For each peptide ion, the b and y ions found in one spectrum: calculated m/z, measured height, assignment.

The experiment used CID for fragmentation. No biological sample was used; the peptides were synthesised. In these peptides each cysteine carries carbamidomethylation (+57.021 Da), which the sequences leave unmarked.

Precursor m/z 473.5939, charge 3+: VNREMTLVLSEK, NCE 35
147.113	41	y1
182.097	3	y3 2+
214.119	49	b2
238.639	65	y4 2+
250.135	13	b4 2+
276.155	44	y2
288.174	264	y5 2+
315.655	95	b5 2+
344.716	235	y6 2+
363.187	505	y3
366.179	186	b6 2+
370.220	64	b3
395.239	158	y7 2+
422.721	471	b7 2+
460.760	78	y8 2+
476.271	52	y4
499.262	38	b4
525.281	6	y9 2+
528.797	213	b9 2+
572.313	108	b10 2+
575.340	999	y5
603.332	248	y10 2+
630.303	141	b5
636.834	102	b11 2+
660.353	245	y11 2+
688.424	348	y6
731.350	222	b6
789.472	124	y7
844.435	278	b7
920.512	4	y8
943.503	38	b8
1056.587	3	b9

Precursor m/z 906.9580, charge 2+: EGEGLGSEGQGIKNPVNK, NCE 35
261.156	95	y2
316.114	4	b3
360.224	39	y3
373.135	10	b4
457.277	659	y4
486.219	25	b5
499.293	9	y9 2+
527.804	38	y10 2+
543.241	23	b6
571.320	488	y5
592.325	25	y11 2+
630.273	45	b7
635.841	56	y12 2+
664.352	290	y13 2+
678.823	17	b14 2+
699.415	494	y6
720.894	134	y14 2+
727.350	33	b15 2+
749.405	999	y15 2+
759.316	115	b8
776.884	37	b16 2+
812.499	97	y7
813.926	156	y16 2+
816.337	38	b9
833.905	110	b17 2+
842.437	643	y17 2+
869.520	415	y8
944.396	87	b10
997.579	39	y9
1001.417	35	b11
1054.600	569	y10
1114.501	226	b12
1183.643	169	y11
1242.596	162	b13
1270.675	154	y12
1327.696	396	y13
1356.639	317	b14
1440.781	18	y14
1453.692	7	b15
1497.802	19	y15
1552.760	230	b16
1626.845	1	y16
1666.803	34	b17
1683.866	1	y17

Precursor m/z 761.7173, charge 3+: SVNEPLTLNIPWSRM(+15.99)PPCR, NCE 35
301.151	24	b3
430.193	87	b4
432.202	7	y3
460.215	11	y7 2+
527.246	7	b5
529.255	9	y4
553.255	9	y8 2+
601.781	48	y9 2+
640.330	19	b6
658.324	23	y10 2+
676.291	2	y5
715.345	48	y11 2+
741.378	24	b7
771.887	21	y12 2+
804.431	9	b14 2+
822.411	36	y13 2+
832.392	3	y6
854.462	11	b8
877.948	9	b15 2+
878.953	36	y14 2+
927.479	999	y15 2+
968.505	11	b9
975.001	7	b17 2+
1049.022	465	y17 2+
1055.016	5	b18 2+
1081.589	20	b10
1098.556	2	y18 2+
1178.642	1	b11
1364.721	1	b12
1451.753	1	b13
1754.889	1	b15